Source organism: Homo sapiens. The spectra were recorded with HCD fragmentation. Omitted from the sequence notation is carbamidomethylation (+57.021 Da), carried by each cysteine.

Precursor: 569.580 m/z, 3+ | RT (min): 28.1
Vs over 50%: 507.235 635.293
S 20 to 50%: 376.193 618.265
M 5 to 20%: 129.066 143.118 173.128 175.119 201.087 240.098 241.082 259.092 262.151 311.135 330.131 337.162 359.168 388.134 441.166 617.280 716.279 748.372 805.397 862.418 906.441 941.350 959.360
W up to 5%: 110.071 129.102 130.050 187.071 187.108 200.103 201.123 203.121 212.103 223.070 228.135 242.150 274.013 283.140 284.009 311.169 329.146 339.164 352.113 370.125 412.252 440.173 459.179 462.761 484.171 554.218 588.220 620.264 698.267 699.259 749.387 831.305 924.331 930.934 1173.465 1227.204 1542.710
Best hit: EQAEEEEGGIQMNSR 0.99
PTMs: none
Explained intensity: 80%
Cleavages seen: 10 of 14
Species: Homo sapiens
Observed mass: 1705.718 Da
Residues the ladder does not order: E1-A3
Fragment assignments: 175.119 -> y1, 187.071 -> internal EG, 200.103 -> internal QA, 201.087 -> internal AE, 228.135 -> internal GGI, 240.098 -> b2-H2O, 241.082 -> b2-NH3, 242.150 -> internal IQ, 259.092 -> internal EE, 262.151 -> y2, 311.135 -> b3-H2O, 329.146 -> b3, 330.131 -> internal AEE, 359.168 -> y3-NH3, 370.125 -> internal EEE-H2O, 376.193 -> y3, 388.134 -> internal EEE, 440.173 -> b4-H2O, 441.166 -> b4-NH3, 507.235 -> y4, 617.280 -> y5-H2O, 618.265 -> y5-NH3, 635.293 -> y5, 698.267 -> b6-H2O, 716.279 -> b6, 748.372 -> y6, 805.397 -> y7, 862.418 -> y8, 941.350 -> b9-H2O, 959.360 -> b9